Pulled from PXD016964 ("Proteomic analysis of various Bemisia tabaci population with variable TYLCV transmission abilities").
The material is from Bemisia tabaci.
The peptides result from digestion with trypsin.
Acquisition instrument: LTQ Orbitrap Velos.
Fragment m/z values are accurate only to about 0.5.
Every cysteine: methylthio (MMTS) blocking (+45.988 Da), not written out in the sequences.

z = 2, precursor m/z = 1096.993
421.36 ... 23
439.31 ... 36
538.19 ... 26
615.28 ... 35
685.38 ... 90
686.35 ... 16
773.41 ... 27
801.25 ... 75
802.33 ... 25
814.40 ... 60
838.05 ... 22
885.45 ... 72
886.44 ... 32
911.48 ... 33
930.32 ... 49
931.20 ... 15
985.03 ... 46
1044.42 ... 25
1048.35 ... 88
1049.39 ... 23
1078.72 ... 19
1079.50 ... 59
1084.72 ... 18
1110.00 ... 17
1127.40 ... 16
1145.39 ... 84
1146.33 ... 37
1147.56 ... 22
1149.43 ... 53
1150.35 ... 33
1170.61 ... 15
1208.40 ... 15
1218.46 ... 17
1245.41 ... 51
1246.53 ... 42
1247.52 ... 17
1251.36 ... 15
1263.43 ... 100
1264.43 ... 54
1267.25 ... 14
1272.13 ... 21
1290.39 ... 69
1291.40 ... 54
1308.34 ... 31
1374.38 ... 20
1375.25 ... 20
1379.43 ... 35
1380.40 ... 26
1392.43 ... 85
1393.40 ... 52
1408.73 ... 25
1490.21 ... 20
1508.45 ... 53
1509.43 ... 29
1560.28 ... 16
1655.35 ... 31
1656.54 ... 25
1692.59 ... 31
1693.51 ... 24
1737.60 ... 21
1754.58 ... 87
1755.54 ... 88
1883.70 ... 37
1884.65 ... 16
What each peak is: y3 (439.31) | y4 (538.19) | y5 (685.38) | y6 (814.40) | y7 (885.45) | y8 (1048.35) | y9 (1149.43) | y10 (1263.43) | y11 (1392.43) | y14 (1692.59) | y15 2+ (911.48) | y16 2+ (985.03) | b6 (615.28) | b7 (801.25) | b8 (930.32) | b9 (1044.42) | b10 (1145.39) | b11 (1308.34) | b12 (1379.43) | b13 (1508.45) | b15 (1754.58) | b16 (1883.70) | y11-H2O (1374.38) | y14-H2O 2+ (838.05) | b10-H2O (1127.40) | b11-H2O (1290.39) | b15-NH3 (1737.60) | a7 (773.41) | y5 iso1 (686.35) | b7 iso1 (802.33) | y7 iso1 (886.44) | b8 iso1 (931.20) | y8 iso1 (1049.39) | b10 iso1 (1146.33) | y9 iso1 (1150.35) | y10 iso1 (1264.43) | b11-H2O iso1 (1291.40) | y11-H2O iso1 (1375.25) | b12 iso1 (1380.40) | y11 iso1 (1393.40) | b13 iso1 (1509.43) | y14 iso1 (1693.51) | b15 iso1 (1755.54) | b16 iso1 (1884.65)
What it could be:
1) (pyro)-QLFEGGWENTYAEFVEYK, high, 99%
Elemental formula: C104H137N21O32
Theoretical neutral mass: 2191.9739 Da
Backbone bonds with an ion: 14 of 17
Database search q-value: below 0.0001
From protein: Troponin T (BEMITA_LOCUS5812, A0A9P0C9B1)
Protein positions: 262-279
Taxon: Bemisia tabaci
Observed mass: 2191.971 Da
Residues whose order the peaks leave open: Q1-L2, Y17-K18